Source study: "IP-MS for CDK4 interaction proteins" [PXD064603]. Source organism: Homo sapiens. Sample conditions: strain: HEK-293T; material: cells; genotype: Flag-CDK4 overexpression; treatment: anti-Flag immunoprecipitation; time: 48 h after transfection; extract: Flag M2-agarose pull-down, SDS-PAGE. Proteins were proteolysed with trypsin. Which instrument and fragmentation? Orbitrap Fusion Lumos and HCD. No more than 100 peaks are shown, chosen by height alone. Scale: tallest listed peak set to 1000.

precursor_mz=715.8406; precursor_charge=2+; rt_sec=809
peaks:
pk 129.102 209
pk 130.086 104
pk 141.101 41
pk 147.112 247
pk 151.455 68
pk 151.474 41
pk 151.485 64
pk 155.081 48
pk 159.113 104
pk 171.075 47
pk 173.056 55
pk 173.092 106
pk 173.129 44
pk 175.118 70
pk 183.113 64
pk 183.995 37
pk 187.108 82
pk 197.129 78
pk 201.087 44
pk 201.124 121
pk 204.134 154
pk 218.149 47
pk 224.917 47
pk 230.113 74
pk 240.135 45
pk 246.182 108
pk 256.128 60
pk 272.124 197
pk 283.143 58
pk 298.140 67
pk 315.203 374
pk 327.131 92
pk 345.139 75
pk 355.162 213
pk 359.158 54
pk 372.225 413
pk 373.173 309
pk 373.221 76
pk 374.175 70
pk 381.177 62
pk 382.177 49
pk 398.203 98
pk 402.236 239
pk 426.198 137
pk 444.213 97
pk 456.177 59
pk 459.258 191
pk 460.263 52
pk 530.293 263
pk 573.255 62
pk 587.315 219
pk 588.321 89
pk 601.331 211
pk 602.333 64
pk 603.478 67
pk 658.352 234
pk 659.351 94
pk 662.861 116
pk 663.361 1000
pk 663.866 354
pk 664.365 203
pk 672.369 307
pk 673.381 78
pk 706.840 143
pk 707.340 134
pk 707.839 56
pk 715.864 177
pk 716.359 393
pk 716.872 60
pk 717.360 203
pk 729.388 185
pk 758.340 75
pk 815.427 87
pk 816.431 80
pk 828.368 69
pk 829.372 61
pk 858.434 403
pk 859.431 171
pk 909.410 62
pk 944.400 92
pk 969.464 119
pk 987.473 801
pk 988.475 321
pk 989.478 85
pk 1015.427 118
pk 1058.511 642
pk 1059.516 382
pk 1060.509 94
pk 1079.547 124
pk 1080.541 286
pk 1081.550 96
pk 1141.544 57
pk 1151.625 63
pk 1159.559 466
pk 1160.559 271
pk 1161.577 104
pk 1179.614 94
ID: GDVTAEE(cam)AAGASPAK (40%)
Measured neutral mass: 1429.667 Da
Fragment matches:
147.112 y1 +K
218.149 y2 +A
315.203 y3 +P
402.236 y4 +S
530.293 y6 +GA
601.331 y7 +A
672.369 y8 +A
858.434 y9 +E(cam)
987.473 y10 +E
1058.511 y11 +A
1159.559 y12 +T
173.056 b2 +GD
272.124 b3 +V
373.173 b4 +T
444.213 b5 +A
573.255 b6 +E
129.102 y1-H2O
130.086 y1-NH3
201.124 y2-NH3
969.464 y10-H2O
1141.544 y12-H2O
355.162 b4-H2O
426.198 b5-H2O
706.840 prec-H2O^2
155.081 int(TA-H2O)
173.092 int(TA)
201.087 int(AE)
256.128 int(ASP)
374.175 b4 isotope
602.333 y7 isotope
707.340 prec-H2O^2 isotope
707.839 prec-H2O^2 2nd isotope
859.431 y9 isotope
988.475 y10 isotope
989.478 y10 2nd isotope
1059.516 y11 isotope
1160.559 y12 isotope